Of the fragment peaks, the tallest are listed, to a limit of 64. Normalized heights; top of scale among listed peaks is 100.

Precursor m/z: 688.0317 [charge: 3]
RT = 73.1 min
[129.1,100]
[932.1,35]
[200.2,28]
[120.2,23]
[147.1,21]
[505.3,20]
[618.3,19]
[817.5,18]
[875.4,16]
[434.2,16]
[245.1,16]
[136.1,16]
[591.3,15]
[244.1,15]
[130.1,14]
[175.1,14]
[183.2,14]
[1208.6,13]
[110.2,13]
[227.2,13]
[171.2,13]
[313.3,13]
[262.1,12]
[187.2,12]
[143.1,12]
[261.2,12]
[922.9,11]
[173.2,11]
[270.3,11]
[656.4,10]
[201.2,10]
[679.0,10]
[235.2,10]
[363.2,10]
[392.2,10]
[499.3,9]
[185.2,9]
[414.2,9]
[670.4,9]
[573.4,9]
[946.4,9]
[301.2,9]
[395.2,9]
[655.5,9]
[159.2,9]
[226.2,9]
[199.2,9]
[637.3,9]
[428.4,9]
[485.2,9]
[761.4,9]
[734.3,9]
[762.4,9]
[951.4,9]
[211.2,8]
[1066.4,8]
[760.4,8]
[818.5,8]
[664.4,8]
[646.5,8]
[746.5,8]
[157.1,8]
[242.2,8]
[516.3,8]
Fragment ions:
| m/z | ion |
|---|---|
| 147.1 | y1 |
| 262.1 | y2 |
| 363.2 | y3 |
| 434.2 | y4 |
| 505.3 | y5 |
| 618.3 | y6 |
| 746.5 | y7 |
| 817.5 | y8 |
| 946.4 | y9 |
| 1208.6 | y11 |
| 875.4 | y16^2 |
| 932.1 | y17^2 |
| 664.4 | y18^3 |
| 200.2 | b2 |
| 313.3 | b3 |
| 157.1 | b3^2 |
| 499.3 | b5 |
| 485.2 | b9^2 |
| 129.1 | y1-H2O |
| 245.1 | y2-NH3 |
| 120.2 | F immonium |
Possible sequences:
#1 AKLDANLKDFEAQLAATDK (0.99)
Theoretical neutral mass: 2061.0742 Da
Mass error: -0.5 ppm
Cleavages seen: 15 of 18

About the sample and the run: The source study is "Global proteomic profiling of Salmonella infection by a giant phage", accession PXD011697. Source organism: Salmonella phage SPN3US. Conditions of this sample: material: cells; medium: M9CA medium with glucose. For digestion, trypsin was used. The measurements were made on Orbitrap Fusion Lumos. Fragment masses are of low resolution, good to about 0.5 m/z.